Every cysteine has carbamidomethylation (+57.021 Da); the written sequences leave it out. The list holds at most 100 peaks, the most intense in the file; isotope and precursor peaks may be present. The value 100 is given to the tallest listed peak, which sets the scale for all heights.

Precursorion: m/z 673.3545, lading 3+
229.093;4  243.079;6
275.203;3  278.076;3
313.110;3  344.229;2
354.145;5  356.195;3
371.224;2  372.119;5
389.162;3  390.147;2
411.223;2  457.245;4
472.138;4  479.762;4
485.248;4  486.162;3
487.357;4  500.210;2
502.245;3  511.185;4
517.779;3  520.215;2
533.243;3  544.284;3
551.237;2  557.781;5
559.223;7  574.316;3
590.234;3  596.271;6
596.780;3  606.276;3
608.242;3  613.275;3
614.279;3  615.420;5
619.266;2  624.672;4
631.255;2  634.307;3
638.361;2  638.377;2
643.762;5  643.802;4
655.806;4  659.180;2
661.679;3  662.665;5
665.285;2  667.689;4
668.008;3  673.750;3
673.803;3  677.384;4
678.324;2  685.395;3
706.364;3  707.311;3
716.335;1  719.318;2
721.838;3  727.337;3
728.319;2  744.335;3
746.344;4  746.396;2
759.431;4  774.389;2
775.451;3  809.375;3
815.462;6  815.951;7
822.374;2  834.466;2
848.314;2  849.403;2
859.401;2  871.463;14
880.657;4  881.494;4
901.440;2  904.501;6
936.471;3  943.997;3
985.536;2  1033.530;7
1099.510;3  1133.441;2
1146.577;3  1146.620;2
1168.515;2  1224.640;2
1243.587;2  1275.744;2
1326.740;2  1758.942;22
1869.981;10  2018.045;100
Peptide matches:
#1 MQENQIKLEECGALVKK, 0.99
Chemical formula: C85H148N24O28S2
Monoisotopic mass: 2017.0336 Da
Error: +4.0 ppm
Backbone bonds with an ion: 13 of 16
Neutral mass: 2017.042 Da
Order not shown by the fragments: N4-Q5, G12-A13, L14-V15
Labelled peaks:
2018.045: precursor
1758.942: y15
871.463: y15-NH3++
1869.981: y16-NH3
1033.530: y9
904.501: y8
243.079: b2-NH3
815.462: y14++
557.781: b9++
615.420: y6
372.119: b3-NH3
487.357: y4
667.689: precursor-NH3+++
685.395: y12-H2O++
721.838: b12-H2O++
936.471: b16++
943.997: y16++
275.203: y2
744.335: b6
486.162: b4-NH3
356.195: int NQI
775.451: y7
1146.620: y10
1243.587: b10
631.255: b5
500.210: int QENQ
716.335: a6

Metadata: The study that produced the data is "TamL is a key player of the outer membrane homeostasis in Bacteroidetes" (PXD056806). The sample comes from Flavobacterium johnsoniae. Experimental condition: medium: CYE medium. Cleavage enzyme: trypsin. MS/MS acquired on timsTOF Pro.